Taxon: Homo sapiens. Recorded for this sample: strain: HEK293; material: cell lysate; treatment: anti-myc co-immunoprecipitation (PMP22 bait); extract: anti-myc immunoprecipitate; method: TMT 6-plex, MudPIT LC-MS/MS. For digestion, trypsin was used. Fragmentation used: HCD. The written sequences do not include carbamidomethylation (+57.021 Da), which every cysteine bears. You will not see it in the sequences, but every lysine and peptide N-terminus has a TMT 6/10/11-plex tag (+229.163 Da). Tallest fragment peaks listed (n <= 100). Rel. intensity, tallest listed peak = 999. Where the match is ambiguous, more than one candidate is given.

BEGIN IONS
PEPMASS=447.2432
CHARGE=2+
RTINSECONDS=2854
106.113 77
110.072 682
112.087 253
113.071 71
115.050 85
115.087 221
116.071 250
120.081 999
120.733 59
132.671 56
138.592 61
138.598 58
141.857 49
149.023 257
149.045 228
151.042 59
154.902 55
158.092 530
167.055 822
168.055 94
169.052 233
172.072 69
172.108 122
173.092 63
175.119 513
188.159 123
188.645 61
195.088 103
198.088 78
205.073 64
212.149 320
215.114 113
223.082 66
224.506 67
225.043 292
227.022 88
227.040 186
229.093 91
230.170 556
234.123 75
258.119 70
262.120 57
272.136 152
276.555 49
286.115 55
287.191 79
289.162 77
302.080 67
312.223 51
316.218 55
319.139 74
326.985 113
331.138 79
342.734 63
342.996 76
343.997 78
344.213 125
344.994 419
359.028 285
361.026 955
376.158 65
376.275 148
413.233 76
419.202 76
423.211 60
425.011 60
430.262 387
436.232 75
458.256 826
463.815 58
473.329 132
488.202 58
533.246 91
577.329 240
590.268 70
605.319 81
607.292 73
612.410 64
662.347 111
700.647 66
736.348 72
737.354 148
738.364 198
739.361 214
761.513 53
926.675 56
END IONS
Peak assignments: {"175.12": "y1 +R", "289.16": "y3 +GG", "436.23": "y4 +F", "607.29": "y6 +GN", "287.19": "b1 +G", "344.21": "b2 +G", "458.26": "b3 +N", "605.32": "b4 +F", "662.35": "b5 +G", "158.09": "y1-NH3", "215.11": "y2-NH3", "272.14": "y3-NH3", "419.20": "y4-NH3", "533.25": "y5-NH3", "590.27": "y6-NH3", "316.22": "a2", "430.26": "a3", "577.33": "a4", "262.12": "int(FGG)", "319.14": "int(GNF)", "376.16": "int(GNFG)", "112.09": "imm. R-NH3", "120.08": "imm. F", "230.17": "intact tag"}
Best match: GGNFGGR (0.98)
Molecular formula: C35[13C]4H61N12[15N]O11
Precursor error: +0.0 ppm
Explained intensity: 38%
Bonds covered: 6 of 6
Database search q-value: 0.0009
Measured neutral mass: 892.472 Da
Order not fixed by the main ion series: none